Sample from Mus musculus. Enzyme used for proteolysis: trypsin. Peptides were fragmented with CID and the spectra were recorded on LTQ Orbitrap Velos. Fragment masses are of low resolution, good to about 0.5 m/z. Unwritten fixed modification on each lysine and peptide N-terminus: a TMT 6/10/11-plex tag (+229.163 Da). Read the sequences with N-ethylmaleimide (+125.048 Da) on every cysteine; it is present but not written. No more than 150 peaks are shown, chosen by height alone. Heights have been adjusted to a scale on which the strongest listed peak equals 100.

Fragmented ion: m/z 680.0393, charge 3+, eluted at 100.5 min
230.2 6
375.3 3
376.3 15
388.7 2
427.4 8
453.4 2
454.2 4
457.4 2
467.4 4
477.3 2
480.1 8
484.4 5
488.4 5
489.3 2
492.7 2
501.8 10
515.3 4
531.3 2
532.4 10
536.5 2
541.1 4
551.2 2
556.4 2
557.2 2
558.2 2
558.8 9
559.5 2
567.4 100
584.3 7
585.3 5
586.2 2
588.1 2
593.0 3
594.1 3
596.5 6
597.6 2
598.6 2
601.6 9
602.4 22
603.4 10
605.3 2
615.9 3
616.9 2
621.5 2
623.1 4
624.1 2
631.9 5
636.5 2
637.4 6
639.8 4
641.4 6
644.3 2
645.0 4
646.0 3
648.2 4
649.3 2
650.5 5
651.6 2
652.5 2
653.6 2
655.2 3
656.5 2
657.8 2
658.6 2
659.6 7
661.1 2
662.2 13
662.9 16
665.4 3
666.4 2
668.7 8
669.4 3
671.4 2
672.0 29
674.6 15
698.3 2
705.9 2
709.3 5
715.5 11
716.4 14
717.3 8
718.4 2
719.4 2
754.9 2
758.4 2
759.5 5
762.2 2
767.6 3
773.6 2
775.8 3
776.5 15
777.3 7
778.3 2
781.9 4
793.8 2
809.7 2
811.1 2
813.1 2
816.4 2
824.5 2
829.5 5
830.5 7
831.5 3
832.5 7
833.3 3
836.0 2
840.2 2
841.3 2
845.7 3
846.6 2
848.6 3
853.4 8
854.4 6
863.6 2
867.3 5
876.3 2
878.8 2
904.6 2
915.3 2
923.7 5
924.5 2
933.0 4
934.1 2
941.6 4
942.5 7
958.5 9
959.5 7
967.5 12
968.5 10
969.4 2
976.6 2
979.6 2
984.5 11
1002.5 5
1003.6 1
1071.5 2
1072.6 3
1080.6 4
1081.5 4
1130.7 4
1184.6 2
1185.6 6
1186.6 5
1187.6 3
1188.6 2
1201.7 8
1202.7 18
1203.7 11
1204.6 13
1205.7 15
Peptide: LTSAINELNHCLSLR
Reliability: 0.99
Also possible: none close
Modifications: only the fixed ones
Formula: C85[13C]4H149N24[15N]O27S
Precursor mass error: +4.0 ppm
Cleavages seen: 9 of 14
Protein match: Bifunctional glutamate/proline--tRNA ligase (Eprs1, Q8CGC7)
Location: 95-109
Residues whose order the peaks leave open: L1-A4, S13-R15
Peak labels: b4 at 602.4, y5 at 716.4, b10(2+) or y10(2+) at 662.2, y7 at 967.5, b5 at 715.5, b4 M+1 at 603.4, b7 at 958.5, y6(2+) at 427.4, y6 at 853.4, y5 M+1 at 717.3, b9 at 1185.6, b9 M+1 at 1186.6, b6 at 829.5, y4 at 488.4, y8 at 1080.6, y3 at 375.3, y5-H2O at 698.3